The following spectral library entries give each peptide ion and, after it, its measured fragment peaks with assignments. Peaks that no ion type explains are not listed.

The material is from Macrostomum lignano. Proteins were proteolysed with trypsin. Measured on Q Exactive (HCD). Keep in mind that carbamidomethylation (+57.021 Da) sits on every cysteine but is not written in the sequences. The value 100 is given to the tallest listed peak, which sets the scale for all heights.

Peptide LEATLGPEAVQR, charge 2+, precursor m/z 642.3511
102.055:11.7 imm E
175.119:25.8 y1
215.139:53.7 a2
243.134:69.1 b2
268.166:8.6 LGP internal
284.124:18.4 GPE internal
314.171:15.4 b3
350.192:8.8 y6 2+
397.208:23.8 b4-H2O
415.219:9.6 b4
473.283:14.5 y4
699.378:43.7 y6
756.399:100.0 y7
869.483:32.4 y8
970.530:17.5 y9
1041.568:30.5 y10
Probability correct: 99%